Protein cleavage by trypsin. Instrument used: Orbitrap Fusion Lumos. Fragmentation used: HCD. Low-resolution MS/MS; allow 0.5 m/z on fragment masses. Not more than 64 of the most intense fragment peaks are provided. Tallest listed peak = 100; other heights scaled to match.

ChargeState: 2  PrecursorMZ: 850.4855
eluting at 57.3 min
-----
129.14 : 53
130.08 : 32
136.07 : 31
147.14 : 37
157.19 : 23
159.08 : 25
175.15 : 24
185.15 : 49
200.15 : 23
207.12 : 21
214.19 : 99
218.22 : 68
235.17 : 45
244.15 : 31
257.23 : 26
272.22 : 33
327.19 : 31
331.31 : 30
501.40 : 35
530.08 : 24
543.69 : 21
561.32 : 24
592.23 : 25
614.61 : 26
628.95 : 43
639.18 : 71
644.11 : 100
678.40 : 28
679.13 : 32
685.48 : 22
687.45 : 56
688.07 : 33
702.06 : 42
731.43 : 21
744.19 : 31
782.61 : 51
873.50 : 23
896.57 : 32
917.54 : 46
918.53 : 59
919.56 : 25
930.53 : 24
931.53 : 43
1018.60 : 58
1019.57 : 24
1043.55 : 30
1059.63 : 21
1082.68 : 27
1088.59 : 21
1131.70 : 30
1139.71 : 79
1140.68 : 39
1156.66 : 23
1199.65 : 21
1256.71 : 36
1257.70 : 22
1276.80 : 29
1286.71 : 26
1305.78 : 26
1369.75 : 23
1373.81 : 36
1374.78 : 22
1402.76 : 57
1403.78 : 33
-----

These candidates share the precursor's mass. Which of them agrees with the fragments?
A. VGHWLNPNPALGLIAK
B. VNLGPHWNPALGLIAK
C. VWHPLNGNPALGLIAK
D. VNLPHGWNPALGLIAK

Answer: D

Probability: 99%
Labelled peaks: 147.14 [y1], 218.22 [y2], 331.31 [y3], 501.40 [y5], 614.61 [y6], 685.48 [y7], 782.61 [y8], 896.57 [y9], 1082.68 [y10], 1139.71 [y11], 1276.80 [y12], 639.18 [y12++], 1373.81 [y13], 687.45 [y13++], 744.19 [y14++], 214.19 [b2], 327.19 [b3], 561.32 [b5], 918.53 [b8], 1199.65 [b11], 1256.71 [b12], 628.95 [b12++], 1369.75 [b13], 129.14 [y1-H2O], 200.15 [y2-H2O], 159.08 [Imm-W], 919.56 [b8 isotope], 1140.68 [y11 isotope], 1257.70 [b12 isotope], 1374.78 [y13 isotope]